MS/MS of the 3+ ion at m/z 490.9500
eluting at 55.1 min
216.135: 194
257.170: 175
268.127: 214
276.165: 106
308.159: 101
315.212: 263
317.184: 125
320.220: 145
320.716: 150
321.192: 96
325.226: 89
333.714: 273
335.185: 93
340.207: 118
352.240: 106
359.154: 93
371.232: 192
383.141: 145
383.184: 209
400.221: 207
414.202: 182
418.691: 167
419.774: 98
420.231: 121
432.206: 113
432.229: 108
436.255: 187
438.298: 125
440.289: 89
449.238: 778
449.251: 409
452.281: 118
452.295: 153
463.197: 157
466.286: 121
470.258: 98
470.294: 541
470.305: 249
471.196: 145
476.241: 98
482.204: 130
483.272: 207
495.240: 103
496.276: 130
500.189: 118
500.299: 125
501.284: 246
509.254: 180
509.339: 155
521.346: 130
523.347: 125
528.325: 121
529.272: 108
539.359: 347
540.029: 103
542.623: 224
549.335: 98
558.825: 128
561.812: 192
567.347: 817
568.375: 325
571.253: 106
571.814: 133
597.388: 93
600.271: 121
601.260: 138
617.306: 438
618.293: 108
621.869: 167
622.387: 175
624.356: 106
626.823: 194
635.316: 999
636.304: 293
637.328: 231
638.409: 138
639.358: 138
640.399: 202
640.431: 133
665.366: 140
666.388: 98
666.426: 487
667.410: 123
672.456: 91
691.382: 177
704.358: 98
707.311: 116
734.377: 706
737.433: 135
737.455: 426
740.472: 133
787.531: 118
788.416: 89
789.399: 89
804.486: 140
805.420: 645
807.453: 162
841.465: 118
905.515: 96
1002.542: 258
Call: VEKLPVAVWNTSK (confidence 99%)
Modified residues: none; Precursor error: +2.7 ppm; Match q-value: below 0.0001; Source protein: beta-N-acetylhexosaminidase (SAMN05444388_102368, A0A1M5J3F4); Residues: 593-605; Taxon: Flavobacterium johnsoniae; Precursor neutral mass: 1469.828 Da; Order not shown by the fragments: V1-E2, K3-L4, N10-K13
Labelled peaks:
y2-H2O	216.135
y3-H2O	317.184
b6++	333.714
internal-EKL	371.232
y4-NH3	432.206
y4	449.238
b4-H2O	452.281
b4	470.294
y9++	501.284
a5	539.359
b5-H2O	549.335
b5	567.347
y5-H2O	617.306
y5-NH3	618.293
y11++	621.869
y5	635.316
b6	666.426
y6	734.377
b7	737.455
y7	805.420

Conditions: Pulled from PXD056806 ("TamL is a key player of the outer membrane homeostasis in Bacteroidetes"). Species of origin: Flavobacterium johnsoniae. The sample: medium: CYE medium. Proteins were proteolysed with trypsin. Data were collected on timsTOF Pro.